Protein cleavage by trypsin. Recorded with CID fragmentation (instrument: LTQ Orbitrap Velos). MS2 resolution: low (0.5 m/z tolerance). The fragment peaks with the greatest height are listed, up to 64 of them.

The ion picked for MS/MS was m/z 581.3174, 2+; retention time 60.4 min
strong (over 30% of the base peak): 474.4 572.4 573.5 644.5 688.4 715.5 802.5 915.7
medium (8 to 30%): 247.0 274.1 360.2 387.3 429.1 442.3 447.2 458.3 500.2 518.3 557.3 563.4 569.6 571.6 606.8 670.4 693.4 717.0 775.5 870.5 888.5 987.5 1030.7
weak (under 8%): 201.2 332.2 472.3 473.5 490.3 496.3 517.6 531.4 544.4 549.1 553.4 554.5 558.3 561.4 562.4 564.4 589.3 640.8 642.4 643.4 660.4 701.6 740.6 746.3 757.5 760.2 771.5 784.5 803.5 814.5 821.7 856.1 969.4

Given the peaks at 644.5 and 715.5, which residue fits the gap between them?
A gap of 71.0 fits alanine (A), residue mass 71.0.

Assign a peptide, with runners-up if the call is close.
MDLSAAVSLVR, probability 0.99

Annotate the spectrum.
644.5 is y6; 474.4 is y4; 802.5 is y8; 715.5 is y7; 573.5 is y5; 915.7 is y9; 572.4 is prec-H2O 2+; 688.4 is b7; 518.3 is b5; 387.3 is y3; 458.3 is y9 2+; 360.2 is b3; 500.2 is b5-H2O; 670.4 is b7-H2O; 447.2 is b4; 247.0 is b2; 1030.7 is y10; 775.5 is b8; 429.1 is b4-H2O; 987.5 is b10; 274.1 is y2; 888.5 is b9; 870.5 is b9-H2O; 589.3 is b6; 757.5 is b8-H2O; 803.5 is y8 isotope; 490.3 is a5; 561.4 is a6; 784.5 is y8-H2O; 660.4 is a7; 332.2 is a3

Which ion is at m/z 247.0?
The signal at m/z 247.0 corresponds to b2, namely the first 2 residues (MD), charge 1+.

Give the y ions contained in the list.
y2, y3, y4, y5, y6, y7, y8, y9 and y10.

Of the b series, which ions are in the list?
b2, b3, b4, b5, b6, b7, b8, b9 and b10.